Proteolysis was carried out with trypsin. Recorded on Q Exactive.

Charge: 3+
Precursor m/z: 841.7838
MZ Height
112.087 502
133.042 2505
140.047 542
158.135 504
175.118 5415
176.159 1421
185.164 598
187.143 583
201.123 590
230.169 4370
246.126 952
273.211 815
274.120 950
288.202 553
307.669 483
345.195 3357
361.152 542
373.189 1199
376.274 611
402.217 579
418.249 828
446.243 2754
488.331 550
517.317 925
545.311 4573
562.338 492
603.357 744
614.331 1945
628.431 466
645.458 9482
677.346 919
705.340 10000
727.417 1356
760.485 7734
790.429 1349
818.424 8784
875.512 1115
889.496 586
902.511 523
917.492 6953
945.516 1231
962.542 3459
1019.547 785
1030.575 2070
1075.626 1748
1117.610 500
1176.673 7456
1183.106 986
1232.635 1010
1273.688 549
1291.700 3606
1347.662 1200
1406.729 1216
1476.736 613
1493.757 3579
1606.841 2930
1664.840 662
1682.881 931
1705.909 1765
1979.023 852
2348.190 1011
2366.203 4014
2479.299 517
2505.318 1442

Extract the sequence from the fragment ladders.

Taking the precursor at m/z 841.7838 with its charge of 3+, we get a neutral mass of 2522.330 Da.

y ions: C-terminus first, starting mass water plus a proton (19.018):
y1 175.118: +156.100 = R
y2 288.202: +113.084 = L/I
y3 645.458: +357.256 = K(+229.16)
y4 760.485: +115.027 = D
y5 875.512: +115.027 = D
y6 962.542: +87.030 = S
y7 1075.626: +113.084 = L/I
y8 1176.673: +101.047 = T
y9 1291.700: +115.027 = D
y10 1406.729: +115.029 = D
y11 1493.757: +87.028 = S
y12 1606.841: +113.084 = L/I
y13 1705.909: +99.068 = V
y15 1979.023: +273.114 = a gap that could be C(+57.02) + L/I, or S + W
MH+ exceeds the last y ion by 544.31, corresponding to an open gap

b series, N-terminal residue first, counted from a proton (1.007):
b1 345.195: +344.188 = D with the terminal +229.16
b2 446.243: +101.048 = T
b3 545.311: +99.068 = V
b4 705.340: +160.029 = C(+57.02)
b5 818.424: +113.084 = L/I
b6 917.492: +99.068 = V
b7 1030.575: +113.083 = L/I
b8 1117.610: +87.035 = S
b9 1232.635: +115.025 = D
b10 1347.662: +115.027 = D

The matching peptide is [TMT6plex]-DTVC[Carbamidomethyl]IVLSDDTISDDK[TMT6plex]IR; 2522.330 Da is its calculated mass. Telling L from I takes more than these masses.

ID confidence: 0.99
Annotated peaks: b4 = 705.34, y3 = 645.46, b5 = 818.42, y4 = 760.49, y8 = 1176.67, b6 = 917.49, y1 = 175.12, b3 = 545.31, tag ion = 230.17, y9 = 1291.70, y11 = 1493.76, y6 = 962.54, b1 = 345.20, y12 = 1606.84, b2 = 446.24, immonium C(cam) = 133.04, b7 = 1030.58, y13 = 1705.91, y7 = 1075.63, a5 = 790.43, y6-NH3 = 945.52, y10 = 1406.73, b10 = 1347.66, int(VC[Carbamidomethyl]I) = 373.19, y5 = 875.51, b9 = 1232.64, int(C[Carbamidomethyl]I-CO) = 246.13, int(C[Carbamidomethyl]I) = 274.12, a3 = 517.32, a4 = 677.35, y15 = 1979.02, a2 = 418.25, y11-NH3 = 1476.74, int(TV) = 201.12, a6 = 889.50, y2 = 288.20, y9-H2O = 1273.69, int(TVC[Carbamidomethyl]) = 361.15, immonium R-NH3 = 112.09, b8 = 1117.61, y3-NH3 = 628.43